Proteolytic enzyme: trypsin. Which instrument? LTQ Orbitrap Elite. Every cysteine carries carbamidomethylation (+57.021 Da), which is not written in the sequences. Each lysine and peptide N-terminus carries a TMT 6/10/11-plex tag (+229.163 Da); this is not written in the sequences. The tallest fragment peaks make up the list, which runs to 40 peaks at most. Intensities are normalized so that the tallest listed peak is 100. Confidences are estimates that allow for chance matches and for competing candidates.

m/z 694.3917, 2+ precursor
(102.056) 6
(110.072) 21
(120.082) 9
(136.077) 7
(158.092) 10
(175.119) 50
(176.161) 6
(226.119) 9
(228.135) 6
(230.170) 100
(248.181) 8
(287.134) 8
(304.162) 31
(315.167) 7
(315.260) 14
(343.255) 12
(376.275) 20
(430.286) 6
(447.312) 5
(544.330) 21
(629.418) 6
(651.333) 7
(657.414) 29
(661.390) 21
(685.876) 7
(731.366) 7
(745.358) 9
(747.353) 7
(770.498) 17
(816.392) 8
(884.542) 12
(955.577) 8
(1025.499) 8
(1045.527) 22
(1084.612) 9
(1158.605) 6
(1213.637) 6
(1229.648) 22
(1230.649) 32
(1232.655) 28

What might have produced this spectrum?
LSNLINAEER
How sure: 0.99

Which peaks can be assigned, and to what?
y(1) +R	175.119
y(2) +E	304.162
y(6)	731.366
y(9) +SNL	1045.527
b(1) +L	343.255
b(2) +S	430.286
b(3) +N	544.330
b(4) +L	657.414
b(5) +I	770.498
b(6) +N	884.542
b(7) +A	955.577
b(8) +E	1084.612
y(1)-NH3	158.092
y(2)-NH3	287.134
a(1)	315.260
a(4)	629.418
prec-NH3++	685.876
NL internal	228.135
SNL internal	315.167
imm(E)	102.056
intact tag	230.170

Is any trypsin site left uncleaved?
No.

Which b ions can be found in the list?
b1, b2, b3, b4, b5, b6, b7 and b8.

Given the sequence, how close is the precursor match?
The theoretical value, m/z 694.3908, yields a relative error of +1.3 ppm.